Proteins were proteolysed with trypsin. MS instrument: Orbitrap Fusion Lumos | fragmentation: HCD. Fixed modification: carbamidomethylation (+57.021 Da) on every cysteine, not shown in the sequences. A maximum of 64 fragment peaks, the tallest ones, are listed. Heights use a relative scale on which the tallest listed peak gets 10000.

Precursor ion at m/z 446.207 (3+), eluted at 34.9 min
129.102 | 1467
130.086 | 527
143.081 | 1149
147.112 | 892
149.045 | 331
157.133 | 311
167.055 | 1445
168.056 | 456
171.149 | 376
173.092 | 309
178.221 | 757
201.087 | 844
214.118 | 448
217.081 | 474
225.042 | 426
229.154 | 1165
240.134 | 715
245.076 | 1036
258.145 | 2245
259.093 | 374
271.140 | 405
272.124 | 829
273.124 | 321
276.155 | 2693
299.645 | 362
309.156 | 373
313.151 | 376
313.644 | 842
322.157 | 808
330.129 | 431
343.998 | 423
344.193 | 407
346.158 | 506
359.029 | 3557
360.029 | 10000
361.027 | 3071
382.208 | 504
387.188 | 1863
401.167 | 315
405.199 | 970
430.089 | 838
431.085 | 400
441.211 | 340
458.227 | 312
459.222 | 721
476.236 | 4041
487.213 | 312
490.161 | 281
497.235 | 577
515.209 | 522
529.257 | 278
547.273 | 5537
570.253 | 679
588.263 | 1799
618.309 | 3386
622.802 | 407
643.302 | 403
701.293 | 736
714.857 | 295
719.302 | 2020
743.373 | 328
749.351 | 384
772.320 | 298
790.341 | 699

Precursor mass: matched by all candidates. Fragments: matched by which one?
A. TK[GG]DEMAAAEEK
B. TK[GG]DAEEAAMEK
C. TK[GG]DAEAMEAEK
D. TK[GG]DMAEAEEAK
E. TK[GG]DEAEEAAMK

A - TK[GG]DEMAAAEEK. Series b and y, matched ions: 12 for A, 4 for B, 5 for C, 6 for D and 5 for E.

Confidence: confident, 99%
Interpreted peaks: 547.273 (y5) | 476.236 (y4) | 618.309 (y6) | 276.155 (y2) | 258.145 (y2-H2O) | 719.302 (b5) | 387.188 (y3-H2O) | 588.263 (b4) | 129.102 (y1-H2O) | 143.081 (internal AA) | 245.076 (internal DE) | 405.199 (y3) | 147.112 (y1) | 201.087 (internal AE) | 272.124 (internal AAE) | 701.293 (b5-H2O) | 459.222 (b3) | 790.341 (b6) | 570.253 (b4-H2O) | 130.086 (y1-NH3) | 217.081 (internal DE-CO) | 214.118 (internal AAA) | 330.129 (internal AEE) | 344.193 (b2) | 749.351 (y7) | 259.093 (internal EE) | 441.211 (b3-H2O) | 401.167 (internal AAEE) | 458.227 (y4-H2O) | 487.213 (internal K[GG]DE) | 173.092 (internal AE-CO) | 529.257 (y5-H2O)